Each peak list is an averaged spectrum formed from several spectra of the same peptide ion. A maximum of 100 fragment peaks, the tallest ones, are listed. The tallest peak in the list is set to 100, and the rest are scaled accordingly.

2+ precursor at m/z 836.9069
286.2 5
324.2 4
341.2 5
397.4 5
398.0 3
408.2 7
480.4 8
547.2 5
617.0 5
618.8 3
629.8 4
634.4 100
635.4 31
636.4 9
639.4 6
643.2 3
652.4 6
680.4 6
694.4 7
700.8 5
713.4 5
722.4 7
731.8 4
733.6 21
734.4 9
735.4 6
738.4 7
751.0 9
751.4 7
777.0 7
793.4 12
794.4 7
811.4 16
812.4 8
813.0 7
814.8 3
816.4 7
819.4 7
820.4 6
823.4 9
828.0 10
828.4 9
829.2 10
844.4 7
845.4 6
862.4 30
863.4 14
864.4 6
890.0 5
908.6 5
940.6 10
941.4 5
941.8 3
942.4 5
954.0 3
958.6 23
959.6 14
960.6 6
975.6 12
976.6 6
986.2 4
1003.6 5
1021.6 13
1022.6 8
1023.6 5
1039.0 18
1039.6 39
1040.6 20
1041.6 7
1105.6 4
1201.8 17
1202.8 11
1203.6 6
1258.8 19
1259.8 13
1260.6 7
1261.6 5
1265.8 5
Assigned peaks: 408.2 -> y4 | 634.4 -> y6 | 733.6 -> y7 | 862.4 -> y8 | 975.6 -> y9 | 1201.8 -> y11 | 1258.8 -> y12 | 751.0 -> y14++ | 286.2 -> b3 | 811.4 -> b8 | 940.6 -> b9 | 1039.6 -> b10 | 1265.8 -> b12 | 958.6 -> y9-NH3 | 397.4 -> b4-H2O | 680.4 -> b7-H2O | 793.4 -> b8-H2O | 1021.6 -> b10-H2O | 828.0 -> precursor-H2O++ | 635.4 -> y6 M+1 | 734.4 -> y7 M+1 | 794.4 -> b8-H2O M+1 | 812.4 -> b8 M+1 | 863.4 -> y8 M+1 | 941.4 -> b9 M+1 | 959.6 -> y9-NH3 M+1 | 976.6 -> y9 M+1 | 1022.6 -> b10-H2O M+1 | 1040.6 -> b10 M+1 | 1202.8 -> y11 M+1 | 1259.8 -> y12 M+1
Possible identities:
- GDLEGPEIEVPEGGFK	0.99
Theoretical neutral mass: 1671.7992 Da
Intensity explained: 64%

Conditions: The sample comes from Danio rerio. Fragmentation: CID. MS2 resolution: low (0.5 m/z tolerance).